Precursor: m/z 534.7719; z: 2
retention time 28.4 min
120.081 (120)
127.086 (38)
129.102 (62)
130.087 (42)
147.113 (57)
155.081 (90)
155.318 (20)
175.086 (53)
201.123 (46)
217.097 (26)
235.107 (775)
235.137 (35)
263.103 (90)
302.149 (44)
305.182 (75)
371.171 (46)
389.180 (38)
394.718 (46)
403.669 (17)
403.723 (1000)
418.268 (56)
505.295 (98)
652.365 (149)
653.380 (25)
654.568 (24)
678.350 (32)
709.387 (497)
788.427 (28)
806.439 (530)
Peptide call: DFPGFSIGTK
Assignment confidence: 99%
Mods: none
Theoretical neutral mass: 1067.5288 Da
Precursor error: +0.5 ppm
Matched intensity: 93%
Cleavages seen: 7 of 9
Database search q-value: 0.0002
Protein match: Acyl-CoA dehydrogenase (CPZ25_015210, A0A4P9CAK9)
Residues: 189-198
Protein's organism: Eubacterium maltosivorans
Observed mass: 1067.529 Da
Residues whose order the peaks leave open: D1-F2, G8-T9
Annotation: imm F (120.081); internal-PG-CO (127.086); y1-H2O (129.102); y1-NH3 (130.087); y1 (147.113); internal-PG (155.081); internal-SI (201.123); a2 (235.107); b2 (263.103); internal-FPG (302.149); y3 (305.182); internal-PGFS (389.180); y8-H2O 2+ (394.718); y8 2+ (403.723); y4 (418.268); y5 (505.295); y6 (652.365); y7 (709.387); y8-H2O (788.427); y8 (806.439)

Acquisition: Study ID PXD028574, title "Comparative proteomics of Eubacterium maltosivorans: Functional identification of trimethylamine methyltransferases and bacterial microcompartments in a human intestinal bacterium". In terms of species, the sample is from Eubacterium maltosivorans. Conditions of this sample: material: cells; medium: basal medium with 2.5 g/L peptone and 2.5 g/L yeast extract; time: late exponential phase. Protease for the digest: trypsin. How were the spectra acquired? On Orbitrap Exploris 480, using HCD.